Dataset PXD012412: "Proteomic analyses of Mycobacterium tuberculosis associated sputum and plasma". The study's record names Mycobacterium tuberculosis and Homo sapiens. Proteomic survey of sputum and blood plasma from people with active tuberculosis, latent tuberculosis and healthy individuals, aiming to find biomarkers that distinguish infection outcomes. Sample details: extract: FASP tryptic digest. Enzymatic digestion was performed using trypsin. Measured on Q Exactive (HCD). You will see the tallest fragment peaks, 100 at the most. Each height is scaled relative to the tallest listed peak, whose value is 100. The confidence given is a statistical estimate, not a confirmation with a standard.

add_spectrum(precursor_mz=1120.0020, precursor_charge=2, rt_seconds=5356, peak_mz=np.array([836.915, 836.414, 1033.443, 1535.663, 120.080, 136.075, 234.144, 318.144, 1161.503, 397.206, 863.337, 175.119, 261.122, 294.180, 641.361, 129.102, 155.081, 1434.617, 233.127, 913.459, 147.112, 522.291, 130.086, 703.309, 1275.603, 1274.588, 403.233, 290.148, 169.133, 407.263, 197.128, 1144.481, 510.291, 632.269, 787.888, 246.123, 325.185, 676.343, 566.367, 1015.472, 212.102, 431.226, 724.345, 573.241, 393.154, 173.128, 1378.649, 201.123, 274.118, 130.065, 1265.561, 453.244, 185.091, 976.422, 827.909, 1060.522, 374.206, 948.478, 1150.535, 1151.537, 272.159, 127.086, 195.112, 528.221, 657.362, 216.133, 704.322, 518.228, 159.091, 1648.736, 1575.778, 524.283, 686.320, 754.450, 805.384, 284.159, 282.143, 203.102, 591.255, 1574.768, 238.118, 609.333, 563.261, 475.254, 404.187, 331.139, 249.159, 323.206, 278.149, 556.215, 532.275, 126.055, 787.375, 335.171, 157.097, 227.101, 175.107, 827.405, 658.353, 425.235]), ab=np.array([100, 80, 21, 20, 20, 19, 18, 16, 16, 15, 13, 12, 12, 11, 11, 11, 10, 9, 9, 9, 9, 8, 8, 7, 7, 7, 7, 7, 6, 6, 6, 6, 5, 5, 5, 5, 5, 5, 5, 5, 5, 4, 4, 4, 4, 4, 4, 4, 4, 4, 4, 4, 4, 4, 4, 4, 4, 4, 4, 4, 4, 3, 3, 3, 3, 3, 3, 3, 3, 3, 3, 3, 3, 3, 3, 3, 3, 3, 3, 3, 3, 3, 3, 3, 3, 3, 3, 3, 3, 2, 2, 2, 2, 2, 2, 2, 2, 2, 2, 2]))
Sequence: SWGPYITC[Carbamidomethyl]IQGLC[Carbamidomethyl]ANNNDR
Confidence: 99%
PTMs: carbamidomethylation on C8 and carbamidomethylation on C13 | Chemical formula: C94H143N29O31S2 | Calculated mass: 2237.9946 Da | Explained intensity: 28% | Taxon: Homo sapiens | Observed mass: 2237.989 Da
Labelled peaks: imm. Y 136.075; imm. W 159.091; y1 175.119; a2 246.123; b2 274.118; y2 290.148; int. GPY 318.144; b3 331.139; int. PYI 374.206; y3 404.187; int. GPYI 431.226; int. PYIT 475.254; y4 518.228; a5 563.261; b5-H2O 573.241; b5 591.255; y5 632.269; y6 703.309; b7-H2O 787.375; b7 805.384; y7 863.337; y8 976.422; y9 1033.443; y10-NH3 1144.481; y10 1161.503; y11 1274.588; y12 1434.617; y13 1535.663; y14 1648.736